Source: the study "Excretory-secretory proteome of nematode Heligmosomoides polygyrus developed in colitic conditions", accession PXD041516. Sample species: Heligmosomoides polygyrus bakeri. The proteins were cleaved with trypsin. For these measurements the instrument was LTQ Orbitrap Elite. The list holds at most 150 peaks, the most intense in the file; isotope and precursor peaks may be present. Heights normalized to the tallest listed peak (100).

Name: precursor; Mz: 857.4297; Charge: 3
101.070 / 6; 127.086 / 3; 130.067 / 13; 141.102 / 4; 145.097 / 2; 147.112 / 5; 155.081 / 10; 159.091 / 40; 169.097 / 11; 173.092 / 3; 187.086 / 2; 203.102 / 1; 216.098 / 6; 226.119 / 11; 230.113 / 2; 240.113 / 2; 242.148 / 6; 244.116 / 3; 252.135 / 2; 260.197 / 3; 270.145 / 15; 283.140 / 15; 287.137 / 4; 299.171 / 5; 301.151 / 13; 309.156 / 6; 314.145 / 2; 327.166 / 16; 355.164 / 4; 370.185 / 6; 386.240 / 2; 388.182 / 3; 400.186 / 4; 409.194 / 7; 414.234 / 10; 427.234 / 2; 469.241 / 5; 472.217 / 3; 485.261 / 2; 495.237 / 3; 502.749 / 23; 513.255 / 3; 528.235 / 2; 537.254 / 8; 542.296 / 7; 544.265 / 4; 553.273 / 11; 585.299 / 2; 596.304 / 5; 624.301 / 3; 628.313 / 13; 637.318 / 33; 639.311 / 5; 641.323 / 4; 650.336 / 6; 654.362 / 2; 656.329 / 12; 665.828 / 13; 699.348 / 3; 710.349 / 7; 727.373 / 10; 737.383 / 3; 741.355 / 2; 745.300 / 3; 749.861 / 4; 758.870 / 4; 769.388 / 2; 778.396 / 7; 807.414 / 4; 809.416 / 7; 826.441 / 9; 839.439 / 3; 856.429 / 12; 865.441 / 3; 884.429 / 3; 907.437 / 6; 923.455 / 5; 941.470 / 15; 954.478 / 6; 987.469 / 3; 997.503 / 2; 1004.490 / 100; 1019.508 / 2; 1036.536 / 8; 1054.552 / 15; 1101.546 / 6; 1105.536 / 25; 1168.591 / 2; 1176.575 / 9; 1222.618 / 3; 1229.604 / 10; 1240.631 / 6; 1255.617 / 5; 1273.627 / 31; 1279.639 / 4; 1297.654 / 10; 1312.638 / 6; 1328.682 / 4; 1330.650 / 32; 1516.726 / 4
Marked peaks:
  147.11 y1
  260.20 y2
  409.19 y3
  537.25 y4
  650.34 y5
  778.40 y6
  907.44 y7
  1004.49 y8
  502.75 y8++
  1105.54 y9
  553.27 y9++
  1176.58 y10
  1273.63 y11
  637.32 y11++
  1330.65 y12
  665.83 y12++
  1516.73 y13
  758.87 y13++
  173.09 b2
  301.15 b3
  414.23 b4
  542.30 b5
  727.37 b7
  826.44 b8
  941.47 b9
  1054.55 b10
  1240.63 b11
  1297.65 b12
  987.47 y8-NH3
  544.27 y9-H2O++
  1255.62 y11-H2O
  628.31 y11-H2O++
  1312.64 y12-H2O
  749.86 y13-H2O++
  155.08 b2-H2O
  283.14 b3-H2O
  639.31 b6-NH3
  710.35 b7-NH3
  809.42 b8-NH3
  923.46 b9-H2O
  1036.54 b10-H2O
  1222.62 b11-H2O
  1279.64 b12-H2O
  145.10 a2
  386.24 a4
  141.10 int(PA-CO)
  169.10 int(PA)
  226.12 int(GPA)
  230.11 int(TQ)
  242.15 int(QL)
  252.14 int(PAT-H2O)
  270.15 int(PAT)
  314.15 int(QNA)
  327.17 int(GPAT)
  355.16 int(PEQ)
  472.22 int(DLWG)
  596.30 int(PEQLQ)
  624.30 int(PATPEQ)
  745.30 int(PEQLQC[+45.9877])
  101.07 Imm-Q
  159.09 Imm-W
Proposed peptide: ATQLQNAVDLWGPATPEQLQC[+45.9877]LK (confidence 99%)
Calculated monoisotopic mass: 2569.2669 Da
Bonds covered: 20 of 22
Measured neutral mass: 2569.267 Da
Stretches of unproven order: A1-T2, N6-A7